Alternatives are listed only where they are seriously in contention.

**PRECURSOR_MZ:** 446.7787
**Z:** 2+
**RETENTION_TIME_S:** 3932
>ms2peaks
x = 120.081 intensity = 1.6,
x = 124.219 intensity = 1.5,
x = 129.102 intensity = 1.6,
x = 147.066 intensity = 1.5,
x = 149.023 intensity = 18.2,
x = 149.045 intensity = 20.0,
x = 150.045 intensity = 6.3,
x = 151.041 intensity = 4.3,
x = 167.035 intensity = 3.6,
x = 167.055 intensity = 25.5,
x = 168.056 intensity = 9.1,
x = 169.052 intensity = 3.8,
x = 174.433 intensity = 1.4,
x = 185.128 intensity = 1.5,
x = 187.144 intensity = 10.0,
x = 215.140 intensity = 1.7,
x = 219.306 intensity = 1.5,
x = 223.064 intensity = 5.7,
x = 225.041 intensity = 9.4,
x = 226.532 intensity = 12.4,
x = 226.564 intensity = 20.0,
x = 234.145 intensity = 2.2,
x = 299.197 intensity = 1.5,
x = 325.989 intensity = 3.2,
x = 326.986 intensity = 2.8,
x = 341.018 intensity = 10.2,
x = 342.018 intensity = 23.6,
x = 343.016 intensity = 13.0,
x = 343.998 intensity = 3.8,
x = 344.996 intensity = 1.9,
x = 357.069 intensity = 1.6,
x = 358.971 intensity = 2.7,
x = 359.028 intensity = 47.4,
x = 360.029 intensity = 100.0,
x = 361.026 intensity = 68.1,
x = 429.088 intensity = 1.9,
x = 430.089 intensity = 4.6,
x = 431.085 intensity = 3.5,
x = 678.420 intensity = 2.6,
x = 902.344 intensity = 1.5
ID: TIALLFSK (prob. 0.85); alternatively something unlisted (prob. 0.15)
Modified residues: none
Molecular formula: C43H73N9O11
Precursor neutral mass: 891.543 Da
Order not shown by the fragments: T1-I2, A3-F6, S7-K8
Peak assignments: 120.081 immonium F; 129.102 y1-H2O; 187.144 a2; 215.140 b2; 234.145 y2; 678.420 y6

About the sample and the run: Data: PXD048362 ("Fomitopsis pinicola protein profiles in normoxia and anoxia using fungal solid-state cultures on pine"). The sample was prepared from Fomitopsis pinicola. Cleavage enzyme: trypsin. The instrument was Orbitrap Exploris 480.